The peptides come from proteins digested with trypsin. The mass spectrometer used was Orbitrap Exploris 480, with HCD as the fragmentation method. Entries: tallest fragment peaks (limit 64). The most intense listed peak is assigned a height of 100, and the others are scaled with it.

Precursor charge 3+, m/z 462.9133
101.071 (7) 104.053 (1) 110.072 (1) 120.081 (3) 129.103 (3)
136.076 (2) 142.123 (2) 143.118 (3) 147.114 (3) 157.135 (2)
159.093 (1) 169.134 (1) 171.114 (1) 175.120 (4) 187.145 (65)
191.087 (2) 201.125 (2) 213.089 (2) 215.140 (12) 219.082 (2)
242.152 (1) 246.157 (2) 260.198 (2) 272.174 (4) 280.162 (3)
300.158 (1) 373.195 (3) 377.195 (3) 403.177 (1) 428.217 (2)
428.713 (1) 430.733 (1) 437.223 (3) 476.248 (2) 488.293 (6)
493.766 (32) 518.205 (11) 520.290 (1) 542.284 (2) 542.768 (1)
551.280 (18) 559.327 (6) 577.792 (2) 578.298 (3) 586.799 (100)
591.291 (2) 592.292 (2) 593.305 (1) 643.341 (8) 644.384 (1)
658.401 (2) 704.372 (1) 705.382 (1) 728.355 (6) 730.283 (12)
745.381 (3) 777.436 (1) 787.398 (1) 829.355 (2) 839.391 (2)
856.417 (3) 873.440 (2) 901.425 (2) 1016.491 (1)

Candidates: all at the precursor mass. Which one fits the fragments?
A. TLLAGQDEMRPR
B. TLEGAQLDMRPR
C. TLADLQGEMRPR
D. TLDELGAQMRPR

Selected: C, TLADLQGEMRPR. Matched b and y ion counts: 6 for A, 7 for B, 12 for C and 6 for D.

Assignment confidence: high, 99%
Explained peaks: 175.12 = y_1 +R, 272.17 = y_2 +P, 280.16 = y_4²⁺ +MR, 745.38 = y_6 +GE, 373.20 = y_6²⁺, 873.44 = y_7 +Q, 437.22 = y_7²⁺, 493.77 = y_8²⁺ +L, 551.28 = y_9²⁺ +D, 586.80 = y_10²⁺ +A, 643.34 = y_11²⁺ +L, 215.14 = b_2 +TL, 728.36 = y_6-NH3, 856.42 = y_7-NH3, 428.22 = y_7-H2O²⁺, 428.71 = y_7-NH3²⁺, 542.77 = y_9-NH3²⁺, 577.79 = y_10-H2O²⁺, 187.15 = a_2, 242.15 = LQ internal, 300.16 = LAD internal, 101.07 = Imm-Q, 104.05 = Imm-M